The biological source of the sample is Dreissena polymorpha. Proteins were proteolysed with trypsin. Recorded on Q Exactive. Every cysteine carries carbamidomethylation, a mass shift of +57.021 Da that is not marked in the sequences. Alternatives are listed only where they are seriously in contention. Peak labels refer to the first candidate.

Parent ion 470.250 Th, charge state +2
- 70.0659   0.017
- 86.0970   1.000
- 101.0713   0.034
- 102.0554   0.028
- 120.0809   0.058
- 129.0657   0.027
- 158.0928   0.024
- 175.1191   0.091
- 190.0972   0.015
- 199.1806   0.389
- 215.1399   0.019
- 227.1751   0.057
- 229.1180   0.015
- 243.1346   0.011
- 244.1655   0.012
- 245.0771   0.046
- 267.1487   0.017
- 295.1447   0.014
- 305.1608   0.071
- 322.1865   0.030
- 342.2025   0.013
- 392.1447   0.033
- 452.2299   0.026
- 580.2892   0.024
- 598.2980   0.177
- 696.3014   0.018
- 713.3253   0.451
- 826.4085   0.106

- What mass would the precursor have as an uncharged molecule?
  938.485 Da, i.e. (m/z − 1.00728) × 2.

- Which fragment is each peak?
  175.1191 y1; 322.1865 y2; 598.2980 y4; 713.3253 y5; 826.4085 y6; 227.1751 b2; 342.2025 b3; 158.0928 y1-NH3; 305.1608 y2-NH3; 452.2299 y3-NH3; 580.2892 y4-H2O; 696.3014 y5-NH3; 199.1806 a2; 229.1180 int. LD; 245.0771 int. DE; 267.1487 int. FF-CO; 295.1447 int. FF; 392.1447 int. DEF; 86.0970 imm(L/I); 102.0554 imm(E); 120.0809 imm(F)

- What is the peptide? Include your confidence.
  * LLDEFFR - very high

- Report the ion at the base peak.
  At m/z 86.0970: imm(L/I), corresponding to the immonium ion of leucine or isoleucine.

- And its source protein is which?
  Peptidase C14 caspase domain-containing protein (DPMN_182356, A0A9D4DFB3), residues 69 to 75; it is shared, with other genes numbering 6.